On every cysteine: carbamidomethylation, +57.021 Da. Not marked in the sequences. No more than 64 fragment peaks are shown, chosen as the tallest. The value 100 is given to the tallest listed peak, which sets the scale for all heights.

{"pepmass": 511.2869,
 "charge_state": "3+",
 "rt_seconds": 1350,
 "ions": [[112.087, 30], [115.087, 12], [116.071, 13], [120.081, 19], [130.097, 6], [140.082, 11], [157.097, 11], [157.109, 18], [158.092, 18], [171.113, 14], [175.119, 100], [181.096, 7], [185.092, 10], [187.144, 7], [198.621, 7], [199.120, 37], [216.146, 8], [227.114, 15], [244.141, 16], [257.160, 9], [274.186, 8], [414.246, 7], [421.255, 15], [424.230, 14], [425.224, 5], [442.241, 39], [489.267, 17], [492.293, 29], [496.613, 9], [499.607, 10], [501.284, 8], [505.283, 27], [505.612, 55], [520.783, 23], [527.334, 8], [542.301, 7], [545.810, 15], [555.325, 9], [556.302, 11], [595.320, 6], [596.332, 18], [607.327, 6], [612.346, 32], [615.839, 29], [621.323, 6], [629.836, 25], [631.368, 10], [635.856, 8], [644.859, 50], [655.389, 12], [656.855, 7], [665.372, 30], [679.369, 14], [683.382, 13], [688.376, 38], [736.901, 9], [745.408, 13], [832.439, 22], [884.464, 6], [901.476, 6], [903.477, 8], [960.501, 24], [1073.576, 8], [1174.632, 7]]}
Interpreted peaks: 175.12 = y1 +R; 274.19 = y2 +V; 421.26 = y3 +F; 492.29 = y4 +A; 489.27 = y9(2+); 545.81 = y10(2+) +L; 596.33 = y11(2+) +T; 644.86 = y12(2+) +P; 688.38 = y13(2+) +S; 244.14 = b2 +RS; 442.24 = b4 +PT; 555.33 = b5 +L; 612.35 = b6 +G; 683.38 = b7 +A; 884.46 = b9 +SN; 520.78 = b10(2+) +R; 556.30 = b11(2+) +A; 629.84 = b12(2+) +F; 679.37 = b13(2+) +V; 157.11 = y1-18; 158.09 = y1-17; 257.16 = y2-17; 631.37 = y5-17; 745.41 = y6-17; 832.44 = y7-17; 903.48 = y8-17; 960.50 = y9-17; 1073.58 = y10-17; 1174.63 = y11-17; 635.86 = y12-18(2+); 227.11 = b2-17; 424.23 = b4-18; 595.32 = b6-17; 665.37 = b7-18; 621.32 = b12-17(2+); 216.15 = a2; 414.25 = a4; 655.39 = a7; 505.28 = precursor-18(3+); 505.61 = precursor-17(3+); 157.10 = SP-28 internal; 171.11 = LG internal; 185.09 = SP internal; 112.09 = immonium R-17; 120.08 = immonium F
Sequence: RSPTLGASNRAFVR
Est. probability: 99%
PTMs: none | Monoisotopic mass: 1530.8379 Da | Share of listed intensity explained: 81% | Measured neutral mass: 1530.839 Da

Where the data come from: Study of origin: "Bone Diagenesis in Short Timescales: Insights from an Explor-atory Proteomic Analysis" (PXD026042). organism=Rattus rattus. Sample details: material: limb bone; extract: acid-insoluble guanidine hydrochloride extract. The protease used was trypsin. Mass spectrometer used: Q Exactive HF.